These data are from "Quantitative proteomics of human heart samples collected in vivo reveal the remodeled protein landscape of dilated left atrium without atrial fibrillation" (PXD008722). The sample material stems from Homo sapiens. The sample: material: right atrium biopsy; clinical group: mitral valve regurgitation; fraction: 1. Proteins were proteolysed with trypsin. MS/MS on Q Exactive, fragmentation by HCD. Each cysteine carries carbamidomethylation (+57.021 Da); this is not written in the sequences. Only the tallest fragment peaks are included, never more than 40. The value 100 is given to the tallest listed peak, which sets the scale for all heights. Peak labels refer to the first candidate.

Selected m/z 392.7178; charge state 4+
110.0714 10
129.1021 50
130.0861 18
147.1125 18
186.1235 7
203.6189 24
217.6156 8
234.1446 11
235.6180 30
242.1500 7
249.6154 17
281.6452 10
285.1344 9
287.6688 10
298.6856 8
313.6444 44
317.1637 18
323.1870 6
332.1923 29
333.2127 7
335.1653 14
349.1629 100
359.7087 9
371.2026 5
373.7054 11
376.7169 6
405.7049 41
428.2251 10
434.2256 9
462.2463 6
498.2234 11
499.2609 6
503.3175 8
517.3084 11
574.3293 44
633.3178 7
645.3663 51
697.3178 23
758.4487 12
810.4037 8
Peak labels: 147.1125 y1; 332.1923 y4; 517.3084 y6; 574.3293 y7; 287.6688 y7^2; 645.3663 y8; 323.1870 y8^2; 758.4487 y9; 498.2234 b4; 249.6154 b4^2; 285.1344 b5^2; 313.6444 b6^2; 697.3178 b7; 349.1629 b7^2; 810.4037 b8; 405.7049 b8^2; 462.2463 b9^2; 129.1021 y1-H2O; 130.0861 y1-NH3; 434.2256 b4-CH4SO; 633.3178 b7-CH4SO; 376.7169 prec-CH4SO^4; 186.1235 int. GK; 242.1500 int. GAI; 110.0714 H immonium
Proposed peptides:
1. RM[+15.9949]GHAGAIIAGGKGGAK, 99%
Mods: oxidation on M2 | Chemical formula: C65H114N24O19S | Precursor error: +0.5 ppm | Bonds covered: 10 of 16 | Protein match: Succinate--CoA ligase [ADP/GDP-forming] subunit alpha, mitochondrial (SUCLG1, P53597) | Location: 296-312 | Order taken from the database: R1-H4, G12-K13, G14-A16